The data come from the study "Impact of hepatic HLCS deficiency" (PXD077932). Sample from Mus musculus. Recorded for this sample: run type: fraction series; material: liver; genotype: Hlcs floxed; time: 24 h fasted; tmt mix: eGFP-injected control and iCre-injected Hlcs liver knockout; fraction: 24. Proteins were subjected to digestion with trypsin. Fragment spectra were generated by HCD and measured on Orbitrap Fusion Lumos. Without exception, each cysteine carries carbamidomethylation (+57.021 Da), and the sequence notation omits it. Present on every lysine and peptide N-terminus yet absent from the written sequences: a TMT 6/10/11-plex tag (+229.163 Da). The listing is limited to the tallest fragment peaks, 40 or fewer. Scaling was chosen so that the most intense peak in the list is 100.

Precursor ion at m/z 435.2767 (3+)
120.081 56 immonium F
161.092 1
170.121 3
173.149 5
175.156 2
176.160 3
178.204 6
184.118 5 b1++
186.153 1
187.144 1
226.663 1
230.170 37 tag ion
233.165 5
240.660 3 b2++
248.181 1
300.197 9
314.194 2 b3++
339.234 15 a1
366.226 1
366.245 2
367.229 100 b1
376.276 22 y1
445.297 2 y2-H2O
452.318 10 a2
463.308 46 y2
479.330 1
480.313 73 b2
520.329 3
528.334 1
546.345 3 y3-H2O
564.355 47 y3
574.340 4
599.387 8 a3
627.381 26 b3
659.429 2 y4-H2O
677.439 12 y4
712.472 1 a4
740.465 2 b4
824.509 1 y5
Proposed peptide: HLFLTSK [99%]
Cleavages seen: 6 of 6 | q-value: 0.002 | Taxon: Mus musculus | Measured neutral mass: 1302.808 Da | Residues the ladder does not order: none